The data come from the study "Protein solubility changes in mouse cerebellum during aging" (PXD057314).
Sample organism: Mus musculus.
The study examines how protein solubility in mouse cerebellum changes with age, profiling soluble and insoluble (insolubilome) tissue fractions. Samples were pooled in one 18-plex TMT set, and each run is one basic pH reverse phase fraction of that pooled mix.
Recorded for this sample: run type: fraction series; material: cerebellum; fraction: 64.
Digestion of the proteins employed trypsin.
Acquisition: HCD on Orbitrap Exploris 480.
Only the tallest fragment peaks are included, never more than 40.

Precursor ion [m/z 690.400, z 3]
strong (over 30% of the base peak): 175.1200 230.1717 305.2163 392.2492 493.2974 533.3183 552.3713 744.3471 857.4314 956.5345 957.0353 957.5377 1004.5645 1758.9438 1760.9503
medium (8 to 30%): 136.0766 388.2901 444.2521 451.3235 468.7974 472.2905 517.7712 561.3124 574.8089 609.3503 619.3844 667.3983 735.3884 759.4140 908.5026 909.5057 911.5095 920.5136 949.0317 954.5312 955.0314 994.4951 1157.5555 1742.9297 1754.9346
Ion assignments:
533.3183  y6++
493.2974  b2
1004.5645  b7
305.2163  cleaved tag
552.3713  y2
392.2492  b1
451.3235  y1
667.3983  y3
759.4140  b11++
468.7974  y5++
Candidates, best first:
  (tmtpro)-STPVSLDERIDTK(tmtpro) - near certain, 99%
Modified residues: a TMTpro tag on the N-terminus and a TMTpro tag on K13
Molecular formula: C77[13C]14H155N19[15N]4O30
Matched intensity: 30%
Backbone bonds with an ion: 7 of 12
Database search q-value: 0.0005
Precursor neutral mass: 2068.178 Da